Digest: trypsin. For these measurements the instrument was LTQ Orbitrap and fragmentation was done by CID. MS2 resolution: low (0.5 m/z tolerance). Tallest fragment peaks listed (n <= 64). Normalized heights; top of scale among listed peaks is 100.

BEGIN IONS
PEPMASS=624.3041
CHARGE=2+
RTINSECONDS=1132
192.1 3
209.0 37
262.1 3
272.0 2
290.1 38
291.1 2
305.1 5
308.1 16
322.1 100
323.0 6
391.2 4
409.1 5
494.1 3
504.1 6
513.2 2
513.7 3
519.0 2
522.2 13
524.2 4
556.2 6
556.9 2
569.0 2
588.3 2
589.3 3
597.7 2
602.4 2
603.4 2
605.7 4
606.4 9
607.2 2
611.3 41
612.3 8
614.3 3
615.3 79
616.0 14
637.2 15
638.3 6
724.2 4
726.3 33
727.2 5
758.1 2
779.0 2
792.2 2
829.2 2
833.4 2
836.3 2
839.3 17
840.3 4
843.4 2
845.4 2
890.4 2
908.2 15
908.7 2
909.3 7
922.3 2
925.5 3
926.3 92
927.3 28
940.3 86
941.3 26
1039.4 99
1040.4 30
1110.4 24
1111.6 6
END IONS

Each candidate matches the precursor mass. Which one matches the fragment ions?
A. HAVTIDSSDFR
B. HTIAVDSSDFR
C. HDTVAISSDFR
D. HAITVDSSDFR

A, namely HAVTIDSSDFR. For the b and y ions, the match counts are 17 for A, 11 for B, 9 for C and 13 for D.

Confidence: high, 99%
Peak identities: 322.1 [y2], 1039.4 [y9], 926.3 [b9], 940.3 [y8], 615.3 [parent-H2O^2], 611.3 [y5], 290.1 [b3-H2O], 209.0 [b2], 726.3 [y6], 1040.4 [y9+i], 927.3 [b9+i], 941.3 [y8+i], 1110.4 [y10], 839.3 [y7], 308.1 [b3], 637.2 [b6], 908.2 [b9-H2O], 616.0 [parent-NH3^2], 522.2 [b5], 612.3 [y5+i], 1111.6 [y10+i], 504.1 [b5-H2O], 638.3 [b6+i], 727.2 [y6+i], 305.1 [y2-NH3], 409.1 [b4], 391.2 [b4-H2O], 840.3 [y7+i], 524.2 [y4], 724.2 [b7], 494.1 [a5], 922.3 [y8-H2O]